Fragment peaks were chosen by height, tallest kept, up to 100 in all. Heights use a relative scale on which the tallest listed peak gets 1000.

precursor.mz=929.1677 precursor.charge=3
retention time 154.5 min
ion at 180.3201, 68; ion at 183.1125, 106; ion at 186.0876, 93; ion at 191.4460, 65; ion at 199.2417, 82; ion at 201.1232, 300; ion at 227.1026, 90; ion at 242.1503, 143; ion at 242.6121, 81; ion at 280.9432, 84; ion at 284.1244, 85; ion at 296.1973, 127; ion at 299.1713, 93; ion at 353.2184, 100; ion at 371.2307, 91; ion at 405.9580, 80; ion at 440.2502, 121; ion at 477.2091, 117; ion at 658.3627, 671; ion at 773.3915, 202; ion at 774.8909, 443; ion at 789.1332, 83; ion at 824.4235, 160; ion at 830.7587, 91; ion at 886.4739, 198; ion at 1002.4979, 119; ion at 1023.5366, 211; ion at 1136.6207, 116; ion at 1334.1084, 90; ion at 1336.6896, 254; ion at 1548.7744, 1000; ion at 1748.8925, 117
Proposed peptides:
1. LSIQGPATGLVTVPDAELHLDGQLANR (confidence 0.90)
Precursor error: +1.5 ppm
Bond coverage: 10 of 26
Protein's organism: Chlorobaculum tepidum
Observed mass: 2784.481 Da
Residues the ladder does not order: L1-S2, I3-V11, P14-D15, A16-E17, G22-R27
Ions assigned: 183.1125 = b2-18 | 186.0876 = int. QG | 201.1232 = b2 | 242.1503 = int. IQ | 284.1244 = int. PDA | 296.1973 = b3-18 | 299.1713 = int. IQG | 371.2307 = int. TGLV | 440.2502 = int. PATGL | 658.3627 = y6 | 773.3915 = y7 | 774.8909 = y14^2+ | 824.4235 = y15^2+ | 886.4739 = y8 | 1023.5366 = y9 | 1136.6207 = y10 | 1336.6896 = y12 | 1548.7744 = y14 | 1748.8925 = y16

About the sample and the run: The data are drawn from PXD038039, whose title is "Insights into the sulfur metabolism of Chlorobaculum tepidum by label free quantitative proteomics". Material from Chlorobaculum tepidum TLS was analysed. Sample details: material: whole cell lysate; time: 40 hours post incubation. The digestion used trypsin. The data were collected using HCD fragmentation.